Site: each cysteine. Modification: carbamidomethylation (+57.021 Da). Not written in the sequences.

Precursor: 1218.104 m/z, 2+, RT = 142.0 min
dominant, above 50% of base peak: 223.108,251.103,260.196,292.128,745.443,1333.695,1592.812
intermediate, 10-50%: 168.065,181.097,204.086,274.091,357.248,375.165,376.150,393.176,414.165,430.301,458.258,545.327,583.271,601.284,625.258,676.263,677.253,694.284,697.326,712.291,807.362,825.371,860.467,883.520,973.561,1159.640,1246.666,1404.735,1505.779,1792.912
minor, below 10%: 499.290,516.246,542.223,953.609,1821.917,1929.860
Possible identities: {"SYYQTSISTASSWLDSIDGLKL": 0.99}
Elemental formula: C109H167N25O38; Calculated mass: 2434.1904 Da; Matched intensity: 71%; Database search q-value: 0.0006; Organism: Salmo salar; Precursor neutral mass: 2434.193 Da; Termini: one end was not made by the enzyme; Order not shown by the fragments: S1-Y2, S6-I7, S16-I17, G19-L20, K21-L22
Fragment annotation: 292.128 = YQ internal; 1592.812 = y15; 223.108 = a2; 745.443 = y7; 260.196 = y2; 1333.695 = y12; 251.103 = b2; 973.561 = y9; 860.467 = y8; 545.327 = y5; 430.301 = y4; 414.165 = b3; 1404.735 = y13; 825.371 = b7-18; 1505.779 = y14; 393.176 = YQT internal; 1246.666 = y11; 1159.640 = y10; 625.258 = b5-18; 1792.912 = y17; 375.165 = YQT-18 internal; 712.291 = b6-18; 542.223 = b4

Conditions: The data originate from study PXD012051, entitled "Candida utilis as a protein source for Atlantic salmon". The sample is from Salmo salar. Enzyme: trypsin. Instrument = Q Exactive.